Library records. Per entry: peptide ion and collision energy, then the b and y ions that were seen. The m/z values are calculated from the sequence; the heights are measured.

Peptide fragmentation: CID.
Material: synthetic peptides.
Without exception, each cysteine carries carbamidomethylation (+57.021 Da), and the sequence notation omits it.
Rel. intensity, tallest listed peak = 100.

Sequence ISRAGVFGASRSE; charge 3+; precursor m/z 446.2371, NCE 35
148.06  2 y1
201.12  1 b2
214.63  1 b4++
235.09  5 y2
239.62  1 y4++
243.15  1 b5++
275.14  10 y5++
292.68  4 b6++
303.65  20 y6++
357.22  10 b3
366.21  26 b7++
377.18  88 y7++
391.19  10 y3
394.72  15 b8++
426.71  1 y8++
428.26  3 b4
430.24  25 b9++
473.76  3 b10++
478.23  75 y4
485.28  3 b5
490.74  1 y10++
549.26  40 y5
551.81  18 b11++
568.79  9 y11++
584.35  75 b6
595.33  16 b12++
606.28  100 y6
612.31  16 y12++
731.42  28 b7
753.35  9 y7
788.44  7 b8
859.48  1 b9
980.48  1 y10

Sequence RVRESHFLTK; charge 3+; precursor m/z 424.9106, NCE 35
147.11  13 y1
181.13  1 y3++
206.64  3 b3++
248.16  12 y2
256.18  1 b2
271.16  3 b4++
314.68  2 b5++
323.19  1 y5++
361.24  5 y3
366.71  7 y6++
383.21  15 b6++
431.23  2 y7++
456.74  54 b7++
508.31  6 y4
509.28  5 y8++
513.29  100 b8++
558.81  4 y9++
563.81  63 b9++
628.35  2 b5
645.37  1 y5
732.40  2 y6
765.41  1 b6
861.45  1 y7
912.48  1 b7

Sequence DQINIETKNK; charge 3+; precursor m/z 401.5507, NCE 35
131.08  1 y2++
147.11  1 y1
195.13  1 y3++
244.09  26 b2
245.65  6 y4++
261.16  1 y2
310.17  2 y5++
357.18  5 b3
366.72  5 y6++
389.25  1 y3
423.74  39 y7++
471.22  3 b4
471.75  3 b8++
480.28  100 y8++
490.30  2 y4
528.77  1 b9++
544.31  1 y9++
584.30  1 b5
619.34  1 y5
713.35  1 b6
732.43  1 y6
814.39  1 b7
846.47  1 y7
942.49  1 b8

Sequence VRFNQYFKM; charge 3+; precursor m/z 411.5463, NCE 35
150.06  14 y1
202.13  2 b3++
213.11  4 y3++
256.18  15 b2
259.15  10 b4++
278.15  16 y2
294.65  14 y4++
323.18  99 b5++
358.68  11 y5++
403.25  51 b3
404.71  49 b6++
425.22  100 y3
478.24  10 b7++
489.23  17 y7++
517.29  14 b4
542.29  27 b8++
588.29  91 y4
645.35  20 b5
808.41  2 b6
955.48  3 b7

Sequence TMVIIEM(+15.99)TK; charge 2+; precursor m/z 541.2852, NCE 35
233.10  43 b2
248.16  2 y2
319.16  1 y5++
332.16  38 b3
395.20  10 y3
425.24  12 y7++
445.25  28 b4
524.24  38 y4
558.33  12 b5
637.32  55 y5
687.37  6 b6
750.41  81 y6
834.41  4 b7
849.48  100 y7
935.46  5 b8
980.52  1 y8